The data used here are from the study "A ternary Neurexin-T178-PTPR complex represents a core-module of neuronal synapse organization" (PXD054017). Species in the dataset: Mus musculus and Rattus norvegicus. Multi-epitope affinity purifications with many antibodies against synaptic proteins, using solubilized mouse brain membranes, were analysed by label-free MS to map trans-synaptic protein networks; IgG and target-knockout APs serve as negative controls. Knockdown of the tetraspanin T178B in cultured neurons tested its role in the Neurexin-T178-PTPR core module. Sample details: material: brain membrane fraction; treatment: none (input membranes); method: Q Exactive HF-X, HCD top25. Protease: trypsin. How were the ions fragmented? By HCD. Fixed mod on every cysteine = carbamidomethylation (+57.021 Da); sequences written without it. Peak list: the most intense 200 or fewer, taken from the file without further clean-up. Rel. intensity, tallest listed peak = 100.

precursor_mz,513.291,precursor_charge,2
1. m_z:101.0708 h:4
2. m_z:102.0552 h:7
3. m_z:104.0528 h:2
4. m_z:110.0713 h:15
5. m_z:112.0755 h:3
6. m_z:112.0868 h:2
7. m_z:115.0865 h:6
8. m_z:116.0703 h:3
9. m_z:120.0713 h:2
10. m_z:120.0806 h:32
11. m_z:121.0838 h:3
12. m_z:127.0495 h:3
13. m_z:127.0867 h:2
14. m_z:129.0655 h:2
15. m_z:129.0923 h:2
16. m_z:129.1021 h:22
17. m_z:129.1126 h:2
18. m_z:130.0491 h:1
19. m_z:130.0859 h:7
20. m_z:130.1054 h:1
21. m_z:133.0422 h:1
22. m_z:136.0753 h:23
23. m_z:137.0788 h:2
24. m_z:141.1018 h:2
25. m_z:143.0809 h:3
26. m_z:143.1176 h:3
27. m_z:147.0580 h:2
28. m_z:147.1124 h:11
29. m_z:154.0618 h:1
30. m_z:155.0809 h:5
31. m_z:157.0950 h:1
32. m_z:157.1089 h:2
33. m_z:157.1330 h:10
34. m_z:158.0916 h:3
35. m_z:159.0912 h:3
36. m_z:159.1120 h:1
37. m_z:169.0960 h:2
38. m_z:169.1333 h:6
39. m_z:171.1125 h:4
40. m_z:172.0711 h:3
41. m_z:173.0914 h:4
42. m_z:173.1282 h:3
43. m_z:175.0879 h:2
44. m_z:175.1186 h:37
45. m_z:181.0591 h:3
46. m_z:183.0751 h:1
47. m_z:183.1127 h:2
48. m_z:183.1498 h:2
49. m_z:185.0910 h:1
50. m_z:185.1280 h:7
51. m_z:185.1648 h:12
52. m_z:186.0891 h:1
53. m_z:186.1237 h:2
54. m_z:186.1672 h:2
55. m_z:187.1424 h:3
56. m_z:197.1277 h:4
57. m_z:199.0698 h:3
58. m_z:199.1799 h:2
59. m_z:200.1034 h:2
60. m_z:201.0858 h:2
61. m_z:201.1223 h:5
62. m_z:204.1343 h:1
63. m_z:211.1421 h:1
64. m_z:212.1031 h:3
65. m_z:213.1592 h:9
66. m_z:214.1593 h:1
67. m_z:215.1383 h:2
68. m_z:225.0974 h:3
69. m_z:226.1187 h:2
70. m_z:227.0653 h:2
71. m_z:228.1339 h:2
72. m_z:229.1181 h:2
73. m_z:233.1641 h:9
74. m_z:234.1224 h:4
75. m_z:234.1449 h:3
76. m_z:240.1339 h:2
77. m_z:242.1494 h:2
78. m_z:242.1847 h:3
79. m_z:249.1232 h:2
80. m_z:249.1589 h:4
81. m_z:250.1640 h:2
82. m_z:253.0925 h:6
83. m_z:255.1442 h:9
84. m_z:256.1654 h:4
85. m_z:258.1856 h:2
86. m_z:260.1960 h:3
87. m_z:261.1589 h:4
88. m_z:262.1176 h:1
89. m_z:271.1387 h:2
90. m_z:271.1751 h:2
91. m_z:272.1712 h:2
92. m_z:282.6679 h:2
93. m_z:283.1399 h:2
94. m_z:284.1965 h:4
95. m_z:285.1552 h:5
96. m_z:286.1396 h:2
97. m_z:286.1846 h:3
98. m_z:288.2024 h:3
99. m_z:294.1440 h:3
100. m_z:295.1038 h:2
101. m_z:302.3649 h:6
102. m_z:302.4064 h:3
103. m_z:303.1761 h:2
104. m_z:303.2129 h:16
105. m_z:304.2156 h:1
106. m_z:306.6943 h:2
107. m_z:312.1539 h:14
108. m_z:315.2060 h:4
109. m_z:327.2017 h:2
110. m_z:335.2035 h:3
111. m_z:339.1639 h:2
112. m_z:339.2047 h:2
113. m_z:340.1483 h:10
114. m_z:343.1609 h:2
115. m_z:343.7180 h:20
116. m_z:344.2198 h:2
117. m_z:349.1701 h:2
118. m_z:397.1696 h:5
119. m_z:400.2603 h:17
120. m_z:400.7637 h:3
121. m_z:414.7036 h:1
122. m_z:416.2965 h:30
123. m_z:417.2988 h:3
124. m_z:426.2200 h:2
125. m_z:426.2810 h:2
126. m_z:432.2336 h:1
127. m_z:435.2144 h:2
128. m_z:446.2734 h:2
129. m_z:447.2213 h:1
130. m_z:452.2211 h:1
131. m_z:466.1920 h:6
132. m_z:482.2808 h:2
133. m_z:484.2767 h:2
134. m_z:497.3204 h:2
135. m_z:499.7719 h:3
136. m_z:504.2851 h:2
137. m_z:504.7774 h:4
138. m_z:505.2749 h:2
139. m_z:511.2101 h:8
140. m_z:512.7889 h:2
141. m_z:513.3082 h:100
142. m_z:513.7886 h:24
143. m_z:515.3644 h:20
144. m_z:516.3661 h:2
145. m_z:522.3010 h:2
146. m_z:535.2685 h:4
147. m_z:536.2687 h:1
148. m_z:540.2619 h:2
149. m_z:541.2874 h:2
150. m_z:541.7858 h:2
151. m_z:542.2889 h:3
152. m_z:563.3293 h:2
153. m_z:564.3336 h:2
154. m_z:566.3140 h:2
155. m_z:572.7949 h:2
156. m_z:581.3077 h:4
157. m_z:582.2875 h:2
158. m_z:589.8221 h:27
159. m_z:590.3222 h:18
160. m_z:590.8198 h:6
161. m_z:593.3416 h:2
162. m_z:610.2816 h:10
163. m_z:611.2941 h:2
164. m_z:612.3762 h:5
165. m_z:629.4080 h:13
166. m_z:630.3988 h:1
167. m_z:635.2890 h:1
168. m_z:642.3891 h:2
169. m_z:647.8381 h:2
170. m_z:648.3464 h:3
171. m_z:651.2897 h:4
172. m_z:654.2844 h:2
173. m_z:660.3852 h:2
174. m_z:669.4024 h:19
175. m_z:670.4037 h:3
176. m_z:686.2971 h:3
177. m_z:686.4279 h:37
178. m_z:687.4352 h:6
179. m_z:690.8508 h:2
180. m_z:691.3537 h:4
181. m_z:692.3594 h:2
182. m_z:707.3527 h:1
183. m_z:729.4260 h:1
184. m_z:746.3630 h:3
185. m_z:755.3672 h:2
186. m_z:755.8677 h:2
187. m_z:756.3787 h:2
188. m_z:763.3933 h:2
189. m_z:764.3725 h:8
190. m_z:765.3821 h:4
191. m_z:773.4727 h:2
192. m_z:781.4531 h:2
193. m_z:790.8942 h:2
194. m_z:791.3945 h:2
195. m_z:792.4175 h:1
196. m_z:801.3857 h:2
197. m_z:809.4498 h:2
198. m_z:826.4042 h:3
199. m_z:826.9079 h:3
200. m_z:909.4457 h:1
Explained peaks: 175.1186 (y1), 303.2129 (y2), 416.2965 (y3), 515.3644 (y4), 258.1856 (y4++), 629.4080 (y5), 315.2060 (y5++), 686.4279 (y6), 343.7180 (y6++), 400.2603 (y7++), 227.0653 (b2), 340.1483 (b3), 397.1696 (b4), 511.2101 (b5), 610.2816 (b6), 157.1089 (y1-H2O), 158.0916 (y1-NH3), 286.1846 (y2-NH3), 612.3762 (y5-NH3), 306.6943 (y5-NH3++), 669.4024 (y6-NH3), 335.2035 (y6-NH3++), 199.0698 (a2), 312.1539 (a3), 582.2875 (a6), 504.2851 (parent-H2O++), 504.7774 (parent-NH3++), 143.1176 (int(IG-CO)), 171.1125 (int(IG)), 172.0711 (int(GN)), 185.1648 (int(VI-CO)), 201.1223 (int(DI-CO)), 213.1592 (int(VI)), 229.1181 (int(DI)), 242.1847 (int(IK)), 271.1387 (int(GNV)), 285.1552 (int(IGN)), 286.1396 (int(DIG)), 327.2017 (int(NVI)), 101.0708 (Imm-Q), 112.0868 (Imm-R-NH3), 129.1126 (Imm-R), 186.1672 (int(VI-CO) isotope), 214.1593 (int(VI) isotope), 304.2156 (y2 isotope), 344.2198 (y6++ isotope), 400.7637 (y7++ isotope), 417.2988 (y3 isotope), 505.2749 (parent-NH3++ isotope), 516.3661 (y4 isotope), 611.2941 (b6 isotope), 670.4037 (y6-NH3 isotope), 687.4352 (y6 isotope)
Possible peptides:
- (pyro)-QDIGNVIKR, probability 99%
Mods: cyclisation to pyroglutamate on the N-terminus; Chemical formula: C44H76N14O14; Monoisotopic mass: 1024.5665 Da; Share of listed intensity explained: 37%; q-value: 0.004; Measured neutral mass: 1024.567 Da